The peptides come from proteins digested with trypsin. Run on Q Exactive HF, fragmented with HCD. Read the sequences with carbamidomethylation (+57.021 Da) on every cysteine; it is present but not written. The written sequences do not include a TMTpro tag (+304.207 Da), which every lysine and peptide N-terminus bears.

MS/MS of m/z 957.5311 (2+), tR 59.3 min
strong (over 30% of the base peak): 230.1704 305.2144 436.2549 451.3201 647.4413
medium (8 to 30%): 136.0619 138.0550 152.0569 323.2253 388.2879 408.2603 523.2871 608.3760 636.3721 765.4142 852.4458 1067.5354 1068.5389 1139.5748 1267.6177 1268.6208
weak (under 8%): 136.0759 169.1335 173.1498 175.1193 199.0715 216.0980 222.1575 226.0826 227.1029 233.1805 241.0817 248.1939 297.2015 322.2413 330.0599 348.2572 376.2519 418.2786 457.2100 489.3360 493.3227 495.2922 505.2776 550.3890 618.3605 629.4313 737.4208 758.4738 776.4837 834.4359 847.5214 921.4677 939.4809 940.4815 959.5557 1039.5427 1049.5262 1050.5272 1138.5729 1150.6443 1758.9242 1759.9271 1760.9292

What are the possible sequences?
MSLESSQAEPVK (prob. 99%)

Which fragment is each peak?
216.10 is internal SQ, 227.10 is internal EP, 305.21 is cleaved tag, 408.26 is a1, 436.25 is b1, 451.32 is y1, 495.29 is a2, 505.28 is b2-H2O, 523.29 is b2, 550.39 is y2, 608.38 is a3, 618.36 is b3-H2O, 629.43 is y3-H2O, 636.37 is b3, 647.44 is y3, 737.42 is a4, 758.47 is y4-H2O, 765.41 is b4, 776.48 is y4, 834.44 is b5-H2O, 847.52 is y5, 852.45 is b5, 921.47 is b6-H2O, 939.48 is b6, 1039.54 is a7, 1049.53 is b7-H2O, 1067.54 is b7, 1138.57 is b8, 1267.62 is b9

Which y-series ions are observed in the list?
y1, y2, y3, y4 and y5.

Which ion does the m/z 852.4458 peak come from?
Peak at m/z 852.4458, assigned b5: the first 5 residues (MSLES), charge 1+.